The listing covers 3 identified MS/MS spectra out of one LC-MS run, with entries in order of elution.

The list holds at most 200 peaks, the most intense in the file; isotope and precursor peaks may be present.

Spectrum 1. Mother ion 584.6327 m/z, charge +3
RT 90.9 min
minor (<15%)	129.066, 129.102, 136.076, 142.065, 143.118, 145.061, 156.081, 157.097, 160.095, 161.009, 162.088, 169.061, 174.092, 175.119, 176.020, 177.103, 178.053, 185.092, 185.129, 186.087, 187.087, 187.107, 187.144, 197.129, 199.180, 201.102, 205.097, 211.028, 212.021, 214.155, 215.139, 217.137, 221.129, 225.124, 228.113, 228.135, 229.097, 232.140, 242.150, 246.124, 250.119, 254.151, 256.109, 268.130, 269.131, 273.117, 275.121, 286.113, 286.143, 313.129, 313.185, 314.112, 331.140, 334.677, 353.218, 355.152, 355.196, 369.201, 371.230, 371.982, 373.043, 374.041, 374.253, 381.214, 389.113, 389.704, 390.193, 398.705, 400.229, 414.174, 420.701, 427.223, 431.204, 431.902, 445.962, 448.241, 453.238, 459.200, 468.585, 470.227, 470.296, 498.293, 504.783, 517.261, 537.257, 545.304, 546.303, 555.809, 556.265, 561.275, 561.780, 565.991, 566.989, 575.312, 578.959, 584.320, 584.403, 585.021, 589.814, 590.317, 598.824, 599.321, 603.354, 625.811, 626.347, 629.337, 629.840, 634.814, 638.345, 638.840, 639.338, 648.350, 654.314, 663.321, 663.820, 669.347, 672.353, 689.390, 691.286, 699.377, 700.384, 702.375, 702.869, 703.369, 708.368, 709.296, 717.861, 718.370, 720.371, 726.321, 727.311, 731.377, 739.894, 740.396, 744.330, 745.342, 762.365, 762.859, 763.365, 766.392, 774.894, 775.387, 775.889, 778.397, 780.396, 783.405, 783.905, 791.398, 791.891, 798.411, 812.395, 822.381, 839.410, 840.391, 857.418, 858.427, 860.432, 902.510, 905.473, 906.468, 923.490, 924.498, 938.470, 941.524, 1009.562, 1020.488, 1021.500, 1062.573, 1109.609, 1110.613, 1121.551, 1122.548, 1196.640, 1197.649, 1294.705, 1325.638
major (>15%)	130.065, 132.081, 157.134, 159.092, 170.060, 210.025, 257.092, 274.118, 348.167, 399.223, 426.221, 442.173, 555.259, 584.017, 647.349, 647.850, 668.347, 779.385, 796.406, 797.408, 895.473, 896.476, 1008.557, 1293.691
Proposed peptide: WSGQPSTLVQLEGHGR (high)
Modifications: none
Precursor error: +0.7 ppm
Fragment matches: 175.119 [y1], 232.140 [y2], 369.201 [y3], 426.221 [y4], 555.259 [y5], 668.347 [y6], 334.677 [y6 2+], 796.406 [y7], 398.705 [y7 2+], 895.473 [y8], 448.241 [y8 2+], 1008.557 [y9], 504.783 [y9 2+], 1109.609 [y10], 1196.640 [y11], 598.824 [y11 2+], 1293.691 [y12], 647.349 [y12 2+], 739.894 [y14 2+], 783.405 [y15 2+], 274.118 [b2], 331.140 [b3], 459.200 [b4], 744.330 [b7], 857.418 [b8], 537.257 [y5-H2O], 778.397 [y7-H2O], 779.385 [y7-NH3], 389.704 [y7-H2O 2+], 390.193 [y7-NH3 2+], 546.303 [y10-H2O 2+], 589.814 [y11-H2O 2+], 638.345 [y12-H2O 2+], 638.840 [y12-NH3 2+], 702.375 [y13-H2O 2+], 731.377 [y14-NH3 2+], 774.894 [y15-NH3 2+], 256.109 [b2-H2O], 313.129 [b3-H2O], 442.173 [b4-NH3], 726.321 [b7-H2O], 727.311 [b7-NH3], 839.410 [b8-H2O], 840.391 [b8-NH3], 938.470 [b9-H2O], 246.124 [a2], 431.204 [a4], 578.959 [parent-NH3 3+], 145.061 [SG internal], 157.097 [PS-CO internal], 185.092 [PS internal], 186.087 [GQ internal], 187.144 [TL-CO internal], 197.129 [TL-H2O internal], 214.155 [QL-CO internal], 215.139 [TL internal], 228.135 [VQ internal], 242.150 [QL internal], 273.117 [SGQ internal], 399.223 [PSTL internal], 498.293 [PSTLV internal], 626.347 [PSTLVQ internal], 159.092 [Imm-W], 160.095 [Imm-W 13C], 275.121 [b2 13C], 400.229 [PSTL internal 13C], 427.223 [y4 13C], 556.265 [y5 13C], 590.317 [y11-H2O 2+ 13C], 599.321 [y11 2+ 13C], 639.338 [y12-NH3 2+ 13C], 647.850 [y12 2+ 13C], 648.350 [y12 2+ 13C2], 669.347 [y6 13C], 740.396 [y14 2+ 13C], 783.905 [y15 2+ 13C], 797.408 [y7 13C], 798.411 [y7 13C2], 858.427 [b8 13C], 896.476 [y8 13C], 1009.562 [y9 13C], 1110.613 [y10 13C], 1197.649 [y11 13C], 1294.705 [y12 13C]

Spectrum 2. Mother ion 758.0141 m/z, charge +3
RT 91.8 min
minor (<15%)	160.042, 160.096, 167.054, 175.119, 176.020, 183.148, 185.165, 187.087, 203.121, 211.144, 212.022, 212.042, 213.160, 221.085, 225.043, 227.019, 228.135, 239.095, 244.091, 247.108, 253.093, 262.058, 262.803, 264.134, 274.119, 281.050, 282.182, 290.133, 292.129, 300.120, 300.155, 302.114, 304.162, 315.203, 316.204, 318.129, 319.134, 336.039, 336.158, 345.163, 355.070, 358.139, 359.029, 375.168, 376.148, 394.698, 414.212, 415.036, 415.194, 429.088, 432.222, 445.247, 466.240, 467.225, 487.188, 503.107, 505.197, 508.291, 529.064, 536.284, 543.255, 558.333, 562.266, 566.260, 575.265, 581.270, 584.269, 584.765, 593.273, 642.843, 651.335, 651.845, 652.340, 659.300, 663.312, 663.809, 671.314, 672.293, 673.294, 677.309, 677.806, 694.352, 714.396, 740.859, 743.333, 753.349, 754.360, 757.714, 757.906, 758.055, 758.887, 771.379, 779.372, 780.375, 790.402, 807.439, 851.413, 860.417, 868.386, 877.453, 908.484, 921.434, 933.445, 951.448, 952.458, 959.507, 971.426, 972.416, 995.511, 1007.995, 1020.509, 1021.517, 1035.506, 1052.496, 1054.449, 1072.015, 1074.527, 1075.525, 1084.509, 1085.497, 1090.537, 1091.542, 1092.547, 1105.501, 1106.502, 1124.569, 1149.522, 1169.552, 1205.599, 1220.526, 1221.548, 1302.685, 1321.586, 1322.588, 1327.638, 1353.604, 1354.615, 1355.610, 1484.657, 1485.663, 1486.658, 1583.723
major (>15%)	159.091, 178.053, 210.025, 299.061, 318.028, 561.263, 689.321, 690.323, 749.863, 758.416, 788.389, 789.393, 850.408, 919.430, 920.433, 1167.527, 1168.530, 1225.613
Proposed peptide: LGEVHDGAATTDWMVQEQER (high)
Modifications: none
Precursor error: -0.9 ppm
Fragment matches: 175.119 [y1], 304.162 [y2], 432.222 [y3], 561.263 [y4], 689.321 [y5], 345.163 [y5 2+], 788.389 [y6], 394.698 [y6 2+], 919.430 [y7], 1105.501 [y8], 1220.526 [y9], 1321.586 [y10], 300.155 [b3], 536.284 [b5], 779.372 [b8], 850.408 [b9], 951.448 [b10], 1052.496 [b11], 1167.527 [b12], 584.269 [b12 2+], 1353.604 [b13], 677.309 [b13 2+], 1484.657 [b14], 1583.723 [b15], 414.212 [y3-H2O], 415.194 [y3-NH3], 543.255 [y4-H2O], 671.314 [y5-H2O], 672.293 [y5-NH3], 336.158 [y5-H2O 2+], 933.445 [b10-H2O], 467.225 [b10-H2O 2+], 1149.522 [b12-H2O], 575.265 [b12-H2O 2+], 508.291 [a5], 228.135 [VQ internal], 244.091 [DGA internal], 253.093 [HD internal], 274.119 [DW-CO internal], 290.133 [WM-CO internal], 302.114 [DW internal], 318.129 [WM internal], 159.091 [Imm-W], 160.096 [Imm-W 13C], 562.266 [y4 13C], 673.294 [y5-NH3 13C], 677.806 [b13 2+ 13C], 690.323 [y5 13C], 780.375 [b8 13C], 789.393 [y6 13C], 790.402 [y6 13C2], 851.413 [b9 13C], 920.433 [y7 13C], 921.434 [y7 13C2], 952.458 [b10 13C], 1106.502 [y8 13C], 1168.530 [b12 13C], 1322.588 [y10 13C], 1354.615 [b13 13C], 1355.610 [b13 13C2], 1485.663 [b14 13C], 1486.658 [b14 13C2]

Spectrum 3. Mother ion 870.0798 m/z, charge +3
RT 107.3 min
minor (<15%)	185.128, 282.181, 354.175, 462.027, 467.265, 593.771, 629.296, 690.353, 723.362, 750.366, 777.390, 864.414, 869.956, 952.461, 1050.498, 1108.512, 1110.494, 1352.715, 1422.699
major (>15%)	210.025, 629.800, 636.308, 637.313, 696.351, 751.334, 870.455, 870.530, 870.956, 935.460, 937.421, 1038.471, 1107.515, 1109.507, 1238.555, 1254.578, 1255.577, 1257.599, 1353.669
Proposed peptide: MKADIHPTYEAIEATC(cam)SC(cam)GNVIK (fairly high)
Modifications: carbamidomethylation on C16 and carbamidomethylation on C18
Precursor error: +1.7 ppm
Fragment matches: 690.353 [y6], 777.390 [y7], 937.421 [y8], 1038.471 [y9], 1109.507 [y10], 1238.555 [y11], 1422.699 [y13], 696.351 [b6], 593.771 [b10 2+], 1257.599 [b11], 629.296 [b11 2+], 750.366 [b13 2+], 1353.669 [b12-NH3], 864.414 [parent-NH3 3+]

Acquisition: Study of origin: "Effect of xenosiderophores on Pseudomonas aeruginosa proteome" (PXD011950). Sample organism: Pseudomonas aeruginosa PAO1. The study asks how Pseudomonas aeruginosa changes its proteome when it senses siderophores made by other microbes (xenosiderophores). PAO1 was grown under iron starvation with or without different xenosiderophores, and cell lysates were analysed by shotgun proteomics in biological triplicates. Sample conditions: strain: PAO1; material: cell lysate; medium: iron-starvation medium. Proteins were digested with trypsin. What were the spectra measured on? Q Exactive.